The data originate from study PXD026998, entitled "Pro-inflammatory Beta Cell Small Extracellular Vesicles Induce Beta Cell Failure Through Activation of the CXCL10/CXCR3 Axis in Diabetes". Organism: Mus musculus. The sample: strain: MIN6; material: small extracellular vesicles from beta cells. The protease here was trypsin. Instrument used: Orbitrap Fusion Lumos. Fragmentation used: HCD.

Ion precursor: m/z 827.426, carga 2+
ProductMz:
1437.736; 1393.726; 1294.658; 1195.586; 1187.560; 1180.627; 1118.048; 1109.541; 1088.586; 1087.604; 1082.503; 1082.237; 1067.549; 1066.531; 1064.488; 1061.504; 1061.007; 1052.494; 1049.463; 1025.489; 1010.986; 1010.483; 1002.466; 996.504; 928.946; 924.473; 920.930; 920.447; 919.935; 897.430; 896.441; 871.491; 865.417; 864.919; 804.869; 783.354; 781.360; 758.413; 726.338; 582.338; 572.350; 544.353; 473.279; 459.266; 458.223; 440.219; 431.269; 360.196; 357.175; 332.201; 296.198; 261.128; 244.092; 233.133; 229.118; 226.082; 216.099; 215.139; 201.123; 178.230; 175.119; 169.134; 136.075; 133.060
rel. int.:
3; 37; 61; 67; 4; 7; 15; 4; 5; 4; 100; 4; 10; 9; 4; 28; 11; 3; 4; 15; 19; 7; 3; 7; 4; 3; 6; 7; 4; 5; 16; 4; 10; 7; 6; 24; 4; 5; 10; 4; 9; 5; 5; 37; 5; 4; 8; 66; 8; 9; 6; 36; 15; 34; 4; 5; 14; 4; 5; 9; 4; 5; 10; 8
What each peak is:
ion	m/z
y6	726.34
y7 +G	783.35
y8 +I	896.44
y9 +E	1025.49
y10 +G	1082.50
y11 +L	1195.59
y12 +V	1294.66
y13 +V	1393.73
b2 +M(ox)I	261.13
b3 +V	360.20
b4 +V	459.27
b5 +L	572.35
b7 +GE	758.41
b8 +I	871.49
y10-H2O	1064.49
b3-CH4SO	296.20
a2	233.13
a3	332.20
a4	431.27
a5	544.35
internal GGT	216.10
internal GEIG	357.18
immonium Y	136.08
Peptide call: M(ox)IVVLGEIGGTEEYK (99%)
Modifications: oxidation on M1 | Chemical formula: C73H120N16O25S | Monoisotopic mass: 1652.8331 Da | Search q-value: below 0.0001 | Source protein: ATP-citrate synthase (Acly, Q91V92) | Species: Mus musculus | Measured neutral mass: 1652.837 Da | Order taken from the database: M1-I2, G10-K15